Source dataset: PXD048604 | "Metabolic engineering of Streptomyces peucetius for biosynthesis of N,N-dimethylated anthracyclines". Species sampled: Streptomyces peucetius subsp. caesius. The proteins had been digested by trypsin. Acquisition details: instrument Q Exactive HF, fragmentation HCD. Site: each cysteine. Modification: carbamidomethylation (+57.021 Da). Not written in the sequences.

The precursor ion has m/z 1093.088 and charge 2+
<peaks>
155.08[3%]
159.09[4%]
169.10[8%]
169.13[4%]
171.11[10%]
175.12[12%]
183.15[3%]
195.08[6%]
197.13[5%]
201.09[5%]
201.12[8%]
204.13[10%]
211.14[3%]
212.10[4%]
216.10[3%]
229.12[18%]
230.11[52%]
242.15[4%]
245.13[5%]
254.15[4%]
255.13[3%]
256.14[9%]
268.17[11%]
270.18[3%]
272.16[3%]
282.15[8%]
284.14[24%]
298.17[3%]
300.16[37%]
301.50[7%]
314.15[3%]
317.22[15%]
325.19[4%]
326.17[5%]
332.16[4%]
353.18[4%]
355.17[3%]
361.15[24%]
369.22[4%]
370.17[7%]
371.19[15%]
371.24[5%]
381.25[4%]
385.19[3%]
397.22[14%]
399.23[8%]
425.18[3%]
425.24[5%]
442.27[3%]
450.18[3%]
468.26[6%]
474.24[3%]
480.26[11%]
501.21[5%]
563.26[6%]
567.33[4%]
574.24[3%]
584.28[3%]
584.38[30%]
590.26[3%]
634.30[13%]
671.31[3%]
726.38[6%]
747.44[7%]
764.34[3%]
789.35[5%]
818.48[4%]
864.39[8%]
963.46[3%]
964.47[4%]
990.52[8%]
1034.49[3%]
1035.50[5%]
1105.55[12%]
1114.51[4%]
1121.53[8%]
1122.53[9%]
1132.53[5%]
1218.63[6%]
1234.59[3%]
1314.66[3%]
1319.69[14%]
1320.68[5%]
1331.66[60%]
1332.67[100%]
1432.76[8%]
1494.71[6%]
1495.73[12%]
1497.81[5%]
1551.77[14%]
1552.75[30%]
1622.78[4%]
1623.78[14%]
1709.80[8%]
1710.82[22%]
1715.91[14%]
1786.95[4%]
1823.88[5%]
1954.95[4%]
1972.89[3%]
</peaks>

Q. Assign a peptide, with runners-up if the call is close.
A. VEAVAPWLTIDGDAYPAVIGK
P(correct): 99%
Lower-ranked matches: none

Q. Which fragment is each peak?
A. b3 300.16, y6 584.38, b2 229.12, y3 317.22, y16 1715.91, internal PWL 397.22, y13 1319.69, y11 1105.55, internal VAP 268.17, y2 204.13, b3-H2O 282.15, a2 201.12, y10 990.52, b4 399.23, y14 1432.76, y7 747.44, y12 1218.63, internal APWL 468.26, imm. W 159.09, internal AVA 242.15, y8 818.48, y17 1786.95, a3 272.16, internal APW 355.17, internal VIG 270.18
Apparently also in the isolation window: TQMLSAGYPLSAVTEALCDR [z=2] - y1 175.12, b2 230.11, b3 361.15, y3 450.18, b4 474.24, y4 563.26, y5 634.30, y7 864.39, y8 963.46, y10 1121.53, y12 1331.66, y15 1622.78